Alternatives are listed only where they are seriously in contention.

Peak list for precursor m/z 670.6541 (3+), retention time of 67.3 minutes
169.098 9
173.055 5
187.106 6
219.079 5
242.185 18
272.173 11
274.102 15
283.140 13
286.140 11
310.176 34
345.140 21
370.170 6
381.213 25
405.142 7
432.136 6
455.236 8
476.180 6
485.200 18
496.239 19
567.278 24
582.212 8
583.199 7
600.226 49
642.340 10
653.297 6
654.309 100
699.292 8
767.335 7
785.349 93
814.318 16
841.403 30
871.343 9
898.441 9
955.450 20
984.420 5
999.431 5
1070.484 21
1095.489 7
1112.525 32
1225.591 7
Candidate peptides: {"LKPANSDDVN(+0.98)GLMSADAYK": "99%"}
Formula: C85H136N22O32S; Explained intensity: 85%; Bond coverage: 11 of 18; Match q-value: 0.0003; Precursor neutral mass: 2008.940 Da
Annotated peaks:
ion	m/z
y2	310.18
y3	381.21
y4	496.24
y5	567.28
y6	654.31
y7	785.35
y8	898.44
y9	955.45
y10	1070.48
b2	242.19
b8	841.40
b11	1112.53
b12	1225.59
y7-H2O	767.34
b11-NH3	1095.49
internal PA	169.10
internal N(+0.98)G	173.06
internal MS	219.08
internal SAD	274.10
internal PAN	283.14
internal N(+0.98)GL	286.14
internal SADA	345.14
internal PANS	370.17
internal MSAD	405.14
internal NSDD	432.14
internal PANSD	485.20
internal PANSDD	600.23

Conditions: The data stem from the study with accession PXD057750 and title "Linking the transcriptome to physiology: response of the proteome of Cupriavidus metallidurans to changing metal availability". The sample comes from Cupriavidus metallidurans CH34. Conditions of this sample: medium: Tris-buffered mineral salt medium with sodium gluconate. Cleaved with trypsin. The instrument was Orbitrap Exploris 480, and the fragmentation method was HCD.